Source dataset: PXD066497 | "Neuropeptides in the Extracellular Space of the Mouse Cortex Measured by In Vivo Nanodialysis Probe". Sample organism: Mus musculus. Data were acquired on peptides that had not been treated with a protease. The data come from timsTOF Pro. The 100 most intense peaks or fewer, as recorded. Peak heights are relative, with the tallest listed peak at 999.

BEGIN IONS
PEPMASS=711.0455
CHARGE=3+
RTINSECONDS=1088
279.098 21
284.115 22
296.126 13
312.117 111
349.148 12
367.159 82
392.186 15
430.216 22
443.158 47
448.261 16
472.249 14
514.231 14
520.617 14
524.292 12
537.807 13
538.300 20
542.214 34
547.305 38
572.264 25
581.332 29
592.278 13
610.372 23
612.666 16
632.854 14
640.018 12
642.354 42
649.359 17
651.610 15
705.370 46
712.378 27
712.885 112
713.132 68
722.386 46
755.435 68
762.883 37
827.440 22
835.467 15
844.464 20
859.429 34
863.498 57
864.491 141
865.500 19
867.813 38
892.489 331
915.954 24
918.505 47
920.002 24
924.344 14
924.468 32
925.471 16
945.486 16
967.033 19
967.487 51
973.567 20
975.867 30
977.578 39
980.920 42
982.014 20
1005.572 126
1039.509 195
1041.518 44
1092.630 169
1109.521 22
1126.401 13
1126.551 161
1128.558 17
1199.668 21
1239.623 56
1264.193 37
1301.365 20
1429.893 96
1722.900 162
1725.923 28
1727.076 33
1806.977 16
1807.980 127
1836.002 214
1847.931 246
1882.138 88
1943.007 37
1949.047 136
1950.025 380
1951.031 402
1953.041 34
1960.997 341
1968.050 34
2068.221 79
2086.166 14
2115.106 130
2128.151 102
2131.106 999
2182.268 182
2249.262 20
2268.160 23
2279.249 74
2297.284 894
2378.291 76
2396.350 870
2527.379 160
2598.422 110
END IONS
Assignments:
2131.106	parent
1951.031	b17 M+1
1950.025	b17
1960.997	y16
892.489	b8
1847.931	y15
1836.002	b16
1039.509	y8
1092.630	b10
1722.900	b15
1126.551	y9
1005.572	b9
755.435	b7
1239.623	y10
918.505	b16^2
705.370	parent-NH3^3
722.386	b13-NH3^2
642.354	b6
977.578	a9
1943.007	y16-H2O
924.468	y15^2
572.264	y4
915.954	y15-NH3^2
1109.521	y9-NH3
827.440	y6
279.098	y2-NH3
538.300	b10-NH3^2
967.033	b17-NH3^2
392.186	y3-NH3
472.249	int. LSDR
537.807	b10-H2O^2
296.126	y2
Likeliest peptide: GLLSDRLHISPDRVYINY (99%)
Elemental formula: C96H151N27O28 | Precursor mass error: -3.5 ppm | Source protein: Macrophage migration inhibitory factor (Mif, P34884) | Residues: 82-99 | Observed mass: 2130.115 Da | Stretches of unproven order: G1-L2, S4-R6, P11-D12, R13-V14